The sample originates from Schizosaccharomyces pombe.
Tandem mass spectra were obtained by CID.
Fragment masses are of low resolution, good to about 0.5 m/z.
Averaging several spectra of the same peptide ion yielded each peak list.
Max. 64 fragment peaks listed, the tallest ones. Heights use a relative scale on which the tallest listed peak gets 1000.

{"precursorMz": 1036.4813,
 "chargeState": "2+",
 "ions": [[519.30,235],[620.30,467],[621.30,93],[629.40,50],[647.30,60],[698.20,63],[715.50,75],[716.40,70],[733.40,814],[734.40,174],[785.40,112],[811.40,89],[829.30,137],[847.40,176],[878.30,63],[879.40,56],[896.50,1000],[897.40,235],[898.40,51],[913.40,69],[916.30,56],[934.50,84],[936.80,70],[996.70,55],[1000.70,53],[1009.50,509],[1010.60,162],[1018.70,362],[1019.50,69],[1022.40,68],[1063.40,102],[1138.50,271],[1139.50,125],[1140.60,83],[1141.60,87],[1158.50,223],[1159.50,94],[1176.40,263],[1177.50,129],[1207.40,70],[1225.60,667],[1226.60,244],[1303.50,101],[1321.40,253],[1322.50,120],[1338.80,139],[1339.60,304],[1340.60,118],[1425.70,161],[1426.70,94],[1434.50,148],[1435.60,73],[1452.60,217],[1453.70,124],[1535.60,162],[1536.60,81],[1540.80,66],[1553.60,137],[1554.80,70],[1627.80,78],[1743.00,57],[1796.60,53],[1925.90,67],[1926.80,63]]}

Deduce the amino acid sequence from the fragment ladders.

The precursor m/z of 1036.4813 at charge 2+ translates to a neutral mass of 2070.948 Da.

y-ion ladder, read starting at the C-terminus, from H2O plus a proton (19.018):
y? 519.30: +500.28 = residues left unassigned
y? 620.30: +101.00 = T
y? 733.40: +113.10 = L/I
y? 896.50: +163.10 = Y
y? 1009.50: +113.00 = L/I
y? 1138.50: +129.00 = E
y? 1225.60: +87.10 = S
y? 1338.80: +113.20 = L/I
y? 1425.70: +86.90 = S
y? 1540.80: +115.10 = D
y? 1627.80: +87.00 = S
y? 1743.00: +115.20 = D
MH+ minus the last y ion: 328.96 = residues left unassigned

From the N-terminus, the b series, with one proton (1.007) as its origin:
b? 647.30: +646.29 = residues left unassigned
b? 847.40: +200.10 = possibly A + E, or C + P, or L/I + S, or T + V (order not shown)
b? 934.50: +87.10 = S
b? 1063.40: +128.90 = E
b? 1176.40: +113.00 = L/I
b? 1339.60: +163.20 = Y
b? 1452.60: +113.00 = L/I
b? 1553.60: +101.00 = T
b? 1925.90: +372.30 = perhaps W + W
Subtracting water and the last b ion from MH+: 128.04 = K/Q

These steps get as far as (328.96 Da)DSDSLSELYLT(372.30 Da)(K/Q), leaving the gaps open. L is written for L/I.

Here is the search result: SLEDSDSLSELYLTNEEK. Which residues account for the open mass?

328.96 = SLE (calculated 329.159)
372.30 = NEE (calculated 372.128)
Total: 2070.948 Da calculated, 2070.948 Da from the precursor.

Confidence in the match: confident, 99%
Fragment matches:
- 519.30: y(4)
- 620.30: y(5)
- 621.30: y(5) 13C
- 629.40: b(6)-H2O
- 647.30: b(6)
- 715.50: y(6)-H2O
- 733.40: y(6)
- 829.30: b(8)-H2O
- 847.40: b(8)
- 878.30: y(7)-H2O
- 896.50: y(7)
- 897.40: y(7) 13C
- 916.30: b(9)-H2O
- 934.50: b(9)
- 1009.50: y(8)
- 1010.60: y(8) 13C
- 1063.40: b(10)
- 1138.50: y(9)
- 1139.50: y(9) 13C
- 1158.50: b(11)-H2O
- 1159.50: b(11)-H2O 13C
- 1176.40: b(11)
- 1177.50: b(11) 13C
- 1225.60: y(10)
- 1226.60: y(10) 13C
- 1338.80: y(11)
- 1339.60: b(12)
- 1340.60: b(12) 13C
- 1425.70: y(12)
- 1426.70: y(12) 13C
- 1452.60: b(13)
- 1453.70: b(13) 13C
- 1540.80: y(13)
- 1553.60: b(14)
- 1627.80: y(14)
- 1743.00: y(15)
- 1925.90: b(17)
- 1926.80: b(17) 13C